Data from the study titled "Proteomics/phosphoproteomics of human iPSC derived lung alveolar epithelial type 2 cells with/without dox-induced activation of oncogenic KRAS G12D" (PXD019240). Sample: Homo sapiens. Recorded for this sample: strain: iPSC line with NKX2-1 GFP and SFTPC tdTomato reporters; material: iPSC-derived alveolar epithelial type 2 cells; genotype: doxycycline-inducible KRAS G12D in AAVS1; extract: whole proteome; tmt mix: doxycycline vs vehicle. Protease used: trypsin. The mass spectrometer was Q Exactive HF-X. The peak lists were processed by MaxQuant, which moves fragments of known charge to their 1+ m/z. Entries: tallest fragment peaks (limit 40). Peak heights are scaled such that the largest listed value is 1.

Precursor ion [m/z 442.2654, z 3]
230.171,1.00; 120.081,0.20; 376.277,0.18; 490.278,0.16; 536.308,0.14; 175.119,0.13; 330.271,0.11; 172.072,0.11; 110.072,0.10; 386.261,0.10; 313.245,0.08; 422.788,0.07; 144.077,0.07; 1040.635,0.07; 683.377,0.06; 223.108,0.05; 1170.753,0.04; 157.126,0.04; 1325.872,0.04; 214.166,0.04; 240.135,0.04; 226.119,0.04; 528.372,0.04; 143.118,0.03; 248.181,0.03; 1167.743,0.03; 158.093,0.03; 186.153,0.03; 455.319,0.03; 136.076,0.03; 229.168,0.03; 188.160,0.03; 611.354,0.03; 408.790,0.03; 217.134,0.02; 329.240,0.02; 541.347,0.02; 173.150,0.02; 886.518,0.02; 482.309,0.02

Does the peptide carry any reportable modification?
Yes, it carries a TMT 6/10/11-plex tag on K4, carbamidomethylation on C6 and a TMT 6/10/11-plex tag on K7.

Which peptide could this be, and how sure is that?
NGLK(+229.16)FC(+57.02)K(+229.16) (near certain, 99%)

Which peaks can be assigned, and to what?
{"230.171": "whole tag", "120.081": "imm F", "376.277": "y1", "536.308": "y2", "172.072": "b2", "144.077": "a2", "1040.635": "y4", "683.377": "y3", "528.372": "GLK(+229.16) internal"}

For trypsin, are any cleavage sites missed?
Missed sites: 1, after K4.

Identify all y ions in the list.
y1, y2, y3 and y4.

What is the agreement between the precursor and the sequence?
That is an error of +0.4 ppm, since the calculated m/z is 442.2652.